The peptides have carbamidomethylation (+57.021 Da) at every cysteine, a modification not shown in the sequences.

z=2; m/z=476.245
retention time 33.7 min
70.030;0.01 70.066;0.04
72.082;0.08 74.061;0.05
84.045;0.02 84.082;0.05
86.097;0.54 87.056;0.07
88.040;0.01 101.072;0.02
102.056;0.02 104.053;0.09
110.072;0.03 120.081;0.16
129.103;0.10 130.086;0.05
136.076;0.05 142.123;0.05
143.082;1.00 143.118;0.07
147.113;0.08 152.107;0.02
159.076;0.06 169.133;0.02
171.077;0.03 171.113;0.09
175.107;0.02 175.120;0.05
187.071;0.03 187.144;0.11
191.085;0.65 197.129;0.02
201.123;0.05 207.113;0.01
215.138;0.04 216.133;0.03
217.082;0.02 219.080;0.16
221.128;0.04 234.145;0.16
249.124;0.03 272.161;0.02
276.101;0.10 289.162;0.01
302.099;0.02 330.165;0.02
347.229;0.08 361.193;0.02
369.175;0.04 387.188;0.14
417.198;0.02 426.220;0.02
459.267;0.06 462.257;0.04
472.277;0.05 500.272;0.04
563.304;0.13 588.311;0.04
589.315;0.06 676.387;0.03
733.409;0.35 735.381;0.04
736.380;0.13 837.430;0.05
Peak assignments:
ion	m/z
T immonium	74.06
K-NH3 immonium	84.08
L/I immonium	86.10
D immonium	88.04
M immonium	104.05
y1-H2O	129.10
y1-NH3	130.09
internal-GI-CO	143.12
y1	147.11
internal-GI	171.11
internal-IT-CO	187.14
a2	191.09
internal-IT-H2O	197.13
internal-IS	201.12
internal-IT	215.14
y2-H2O	216.13
internal-TD	217.08
b2	219.08
y2	234.15
internal-GIT	272.16
b3	276.10
internal-ITD	330.17
y3	347.23
internal-GITD	387.19
internal-TDIS	417.20
y4	462.26
y5	563.30
y6	676.39
y7	733.41
Potential peptides:
  SMGITDISK (very high, 99%)
Modified residues: none
Elemental formula: C39H70N10O15S
Calculated mass: 950.4743 Da
Backbone bonds with an ion: 7 of 8
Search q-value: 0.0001
Protein: Fructose-1,6-bisphosphatase (glpX, Q1D3Z7)
Position in protein: 247-255
Neutral mass: 950.475 Da
Order not shown by the fragments: S1-M2

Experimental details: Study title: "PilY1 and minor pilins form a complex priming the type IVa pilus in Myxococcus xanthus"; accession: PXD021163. The sample was sourced from Myxococcus xanthus DK 1622. Conditions of this sample: strain: DK1622 derivative. Enzymatic digestion was performed using trypsin. The mass spectrometer was Q Exactive.